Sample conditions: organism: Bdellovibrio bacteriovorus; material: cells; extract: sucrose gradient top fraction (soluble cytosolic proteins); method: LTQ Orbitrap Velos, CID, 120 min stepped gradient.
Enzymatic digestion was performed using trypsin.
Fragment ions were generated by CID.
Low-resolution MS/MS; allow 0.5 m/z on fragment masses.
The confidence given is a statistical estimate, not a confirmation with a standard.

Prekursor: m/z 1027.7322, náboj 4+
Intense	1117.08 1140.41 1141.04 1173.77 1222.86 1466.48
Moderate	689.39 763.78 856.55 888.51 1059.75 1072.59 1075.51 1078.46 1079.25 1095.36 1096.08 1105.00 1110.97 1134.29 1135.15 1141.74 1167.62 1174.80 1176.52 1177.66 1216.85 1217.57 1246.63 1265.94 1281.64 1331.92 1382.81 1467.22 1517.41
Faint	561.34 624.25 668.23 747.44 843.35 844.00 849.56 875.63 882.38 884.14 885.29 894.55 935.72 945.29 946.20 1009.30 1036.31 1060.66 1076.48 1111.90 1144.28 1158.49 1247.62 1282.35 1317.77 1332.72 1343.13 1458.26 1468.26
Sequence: LAEEFVADEATPATTENEATPAHGEHAAPAGHHGEIAETK with an M+1 precursor [0.40]; or LAEEFVADEATPATTEN[+0.9840]EATPAHGEHAAPAGHHGEIAETK [0.35]
The extra dalton could be deamidation or an isotope peak.
Precursor neutral mass: 4106.900 Da (M+1 peak)
Peak labels (best match): 561.34 (y5), 689.39 (b6), 747.44 (y7), 856.55 (y17++), 1009.30 (y20++), 1059.75 (y21++), 1075.51 (b10), 1076.48 (b10 M+1), 1078.46 (y10), 1095.36 (y22++), 1140.41 (y34+++), 1158.49 (b11-H2O), 1176.52 (b11), 1177.66 (b11 M+1), 1216.85 (y24++), 1246.63 (y12), 1247.62 (y12 M+1), 1317.77 (y13), 1331.92 (y26++ or y39+++), 1466.48 (y29++)